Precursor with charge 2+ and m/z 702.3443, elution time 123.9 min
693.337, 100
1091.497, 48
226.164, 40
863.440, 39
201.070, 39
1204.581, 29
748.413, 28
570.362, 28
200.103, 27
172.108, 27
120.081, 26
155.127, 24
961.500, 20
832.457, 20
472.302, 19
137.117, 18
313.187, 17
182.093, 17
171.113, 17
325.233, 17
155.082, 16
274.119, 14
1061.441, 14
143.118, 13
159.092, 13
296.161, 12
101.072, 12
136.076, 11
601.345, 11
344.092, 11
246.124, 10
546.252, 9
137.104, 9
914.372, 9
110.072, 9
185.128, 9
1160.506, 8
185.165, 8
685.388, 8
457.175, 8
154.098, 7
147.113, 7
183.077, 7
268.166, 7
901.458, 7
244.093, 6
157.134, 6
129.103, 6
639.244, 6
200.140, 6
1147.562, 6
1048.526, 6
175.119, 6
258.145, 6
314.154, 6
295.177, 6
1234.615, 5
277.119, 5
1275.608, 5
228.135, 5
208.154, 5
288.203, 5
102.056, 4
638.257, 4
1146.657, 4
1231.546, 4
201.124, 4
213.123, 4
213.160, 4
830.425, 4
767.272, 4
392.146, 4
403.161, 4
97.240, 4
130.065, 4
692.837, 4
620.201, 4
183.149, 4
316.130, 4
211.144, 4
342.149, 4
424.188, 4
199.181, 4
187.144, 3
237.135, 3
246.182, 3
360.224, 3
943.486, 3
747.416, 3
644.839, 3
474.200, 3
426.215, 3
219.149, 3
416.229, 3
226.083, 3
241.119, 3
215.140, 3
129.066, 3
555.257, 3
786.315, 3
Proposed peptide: QALC(nem)DFEFVAK(+8)
Estimated probability: 99%
Modified residues: N-ethylmaleimide on C4 and a heavy SILAC label on K11 | Molecular formula: C58[13C]6H94N12[15N]2O19S | Calculated mass: 1402.6682 Da | Matched intensity: 64% | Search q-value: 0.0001 | Source protein: protein-serine/threonine phosphatase (PpD3, Q9VH81) | Position in protein: 135-145 | Organism: Drosophila melanogaster | Precursor neutral mass: 1402.674 Da | Residues whose order the peaks leave open: none
Labelled peaks:
- 155.13: y_1
- 226.16: y_2
- 325.23: y_3
- 472.30: y_4
- 601.35: y_5
- 748.41: y_6
- 863.44: y_7
- 1091.50: y_8
- 546.25: y_8 2+
- 1204.58: y_9
- 1275.61: y_10
- 200.10: b_2
- 313.19: b_3
- 137.12: y_1-H2O
- 208.15: y_2-H2O
- 182.09: b_2-H2O
- 183.08: b_2-NH3
- 295.18: b_3-H2O
- 296.16: b_3-NH3
- 638.26: b_5-H2O
- 639.24: b_5-NH3
- 786.32: b_6-NH3
- 914.37: b_7-H2O
- 1061.44: b_8-H2O
- 1160.51: b_9-H2O
- 1231.55: b_10-H2O
- 101.07: a_1
- 172.11: a_2
- 693.34: parent-H2O 2+
- 143.12: int. VA-CO
- 157.13: int. AL-CO
- 171.11: int. VA
- 185.13: int. AL
- 277.12: int. FE
- 314.15: int. LC(nem)-CO
- 342.15: int. LC(nem)
- 344.09: int. C(nem)D
- 392.15: int. DFE
- 424.19: int. FEF
- 457.18: int. LC(nem)D
- 620.20: int. C(nem)DFE
- 102.06: immonium E
- 120.08: immonium F

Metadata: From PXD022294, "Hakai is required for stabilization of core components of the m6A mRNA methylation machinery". The sample under study is from Drosophila melanogaster. Sample conditions: strain: S2R+; material: cells; silac mix: Hakai knockdown (heavy) vs lacZ control knockdown (light), forward. The peptides result from digestion with trypsin. Acquisition: HCD on Q Exactive Plus.